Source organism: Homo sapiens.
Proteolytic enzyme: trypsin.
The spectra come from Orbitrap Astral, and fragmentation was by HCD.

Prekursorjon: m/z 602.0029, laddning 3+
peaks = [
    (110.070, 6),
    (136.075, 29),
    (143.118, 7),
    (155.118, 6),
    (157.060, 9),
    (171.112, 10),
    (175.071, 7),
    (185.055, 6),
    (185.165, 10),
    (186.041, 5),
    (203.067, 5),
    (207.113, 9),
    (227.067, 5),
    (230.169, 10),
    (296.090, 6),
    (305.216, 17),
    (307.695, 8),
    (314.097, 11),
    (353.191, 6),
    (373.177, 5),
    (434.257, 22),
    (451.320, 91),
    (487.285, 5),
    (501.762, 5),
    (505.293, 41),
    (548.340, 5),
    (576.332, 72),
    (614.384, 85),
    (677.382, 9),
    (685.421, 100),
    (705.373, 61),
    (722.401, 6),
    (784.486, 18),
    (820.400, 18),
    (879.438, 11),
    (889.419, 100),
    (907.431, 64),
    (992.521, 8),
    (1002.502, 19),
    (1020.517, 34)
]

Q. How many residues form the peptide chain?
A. 11 residues long.

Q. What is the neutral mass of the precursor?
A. Neutral mass: 1802.987 Da; formula: (m/z − 1.00728) × 3.

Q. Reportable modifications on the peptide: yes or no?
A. Yes, this peptide carries a TMTpro tag on the N-terminus, deamidation on N5 and a TMTpro tag on K11.

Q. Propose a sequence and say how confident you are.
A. (tmtpro)-EAAEN(deam)SLVAYK(tmtpro) - very high

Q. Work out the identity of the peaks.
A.
- 136.075: imm. Y
- 143.118: int(VA-CO)
- 171.112: int(VA)
- 175.071: int(N(deam)S-CO)
- 185.055: int(N(deam)S-H2O)
- 203.067: int(N(deam)S)
- 305.216: tag ion
- 307.695: y2++
- 434.257: b1
- 451.320: y1
- 487.285: b2-H2O
- 505.293: b2
- 548.340: a3
- 576.332: b3
- 614.384: y2
- 677.382: a4
- 685.421: y3
- 705.373: b4
- 784.486: y4
- 820.400: b5
- 879.438: a6
- 889.419: b6-H2O
- 907.431: b6
- 992.521: a7
- 1002.502: b7-H2O
- 1020.517: b7